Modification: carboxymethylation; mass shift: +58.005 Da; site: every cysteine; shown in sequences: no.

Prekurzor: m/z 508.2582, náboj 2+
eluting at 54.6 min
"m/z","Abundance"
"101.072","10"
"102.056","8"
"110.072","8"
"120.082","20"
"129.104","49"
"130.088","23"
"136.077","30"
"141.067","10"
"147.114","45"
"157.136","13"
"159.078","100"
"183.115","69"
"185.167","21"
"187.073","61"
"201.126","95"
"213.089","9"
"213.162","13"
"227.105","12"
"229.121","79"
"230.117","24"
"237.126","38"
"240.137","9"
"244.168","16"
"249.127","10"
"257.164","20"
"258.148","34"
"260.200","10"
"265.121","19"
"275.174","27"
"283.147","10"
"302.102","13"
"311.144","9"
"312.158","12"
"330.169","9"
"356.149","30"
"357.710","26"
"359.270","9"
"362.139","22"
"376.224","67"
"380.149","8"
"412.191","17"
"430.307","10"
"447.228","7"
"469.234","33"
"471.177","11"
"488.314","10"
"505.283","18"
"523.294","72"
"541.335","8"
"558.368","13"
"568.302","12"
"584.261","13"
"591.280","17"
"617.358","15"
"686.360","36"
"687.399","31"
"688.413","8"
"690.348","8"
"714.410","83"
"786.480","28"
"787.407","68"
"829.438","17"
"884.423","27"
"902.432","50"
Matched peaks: 101.072 = immonium Q | 120.082 = immonium F | 129.104 = y1-H2O | 130.088 = y1-NH3 | 136.077 = immonium Y | 147.114 = y1 | 201.126 = a2 | 229.121 = b2 | 230.117 = int TQ | 237.126 = int TY-CO | 249.127 = int FT | 257.164 = y2-H2O | 258.148 = y2-NH3 | 265.121 = int TY | 275.174 = y2 | 283.147 = int YF-CO | 311.144 = int YF | 312.158 = b3-H2O | 330.169 = b3 | 362.139 = int DTY-H2O | 376.224 = y3 | 380.149 = int DTY | 412.191 = int TYF | 505.283 = y4-H2O | 523.294 = y4 | 686.360 = y5 | 787.407 = y6 | 884.423 = y7-H2O | 902.432 = y7
Peptide call: LDTYFTQK
Confidence: 99%
Chemical formula: C47H70N10O15 | Error: -0.4 ppm | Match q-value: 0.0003 | Residues whose order the peaks leave open: none

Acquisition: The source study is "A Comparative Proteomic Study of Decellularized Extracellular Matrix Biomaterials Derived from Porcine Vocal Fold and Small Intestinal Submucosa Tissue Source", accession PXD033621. Taxon: Sus scrofa. Vocal fold dECM made by NaCl lysis, nuclease and isopropanol washes, then cryomilling. Lysates run as a single stacking gel band, reduced with DTT, alkylated with iodoacetic acid, trypsin digested. Nano-LC C18 3 h gradient, Orbitrap Fusion, HCD top speed. Recorded for this sample: material: small intestinal submucosa; treatment: decellularized (commercial). Peptides were generated by digestion with trypsin. Spectrometer: Orbitrap Fusion.